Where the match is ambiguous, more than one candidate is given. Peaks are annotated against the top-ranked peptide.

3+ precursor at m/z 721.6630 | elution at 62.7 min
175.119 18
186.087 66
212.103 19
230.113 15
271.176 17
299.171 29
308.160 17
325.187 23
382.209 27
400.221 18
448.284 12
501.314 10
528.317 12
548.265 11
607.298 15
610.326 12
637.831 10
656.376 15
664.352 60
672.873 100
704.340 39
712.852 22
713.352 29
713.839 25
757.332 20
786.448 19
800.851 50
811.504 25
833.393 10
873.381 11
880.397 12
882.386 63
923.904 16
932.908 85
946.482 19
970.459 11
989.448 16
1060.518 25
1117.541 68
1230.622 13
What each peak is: 548.265 -> y5; 833.393 -> y8; 970.459 -> y9; 757.332 -> y14 2+; 800.851 -> y15 2+; 882.386 -> y16 2+; 932.908 -> y17 2+; 989.448 -> y18 2+; 186.087 -> b2; 299.171 -> b3; 400.221 -> b4; 873.381 -> y16-H2O 2+; 923.904 -> y17-H2O 2+; 382.209 -> b4-H2O; 271.176 -> a3
Putative peptide: (+43.01)-AALTYSSGFDHHLGDQSGEK
How sure: 90%
Molecular formula: C92H135N27O34
Monoisotopic mass: 2161.9665 Da
Backbone bonds with an ion: 8 of 19
Protein match: Zinc finger protein 445 (ZNF445, P59923)
Protein positions: 576-595
Species: Homo sapiens
Neutral mass: 2161.967 Da
Order not shown by the fragments: A1-A2, S7-H11, L13-D15, Q16-K20

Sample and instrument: Organism: Homo sapiens. Sample conditions: strain: U2OS; treatment: hydroxyurea; time: 2 h; extract: His10-SUMO-2 conjugate purification (denaturing). Enzyme: trypsin. Fragmentation was done with HCD.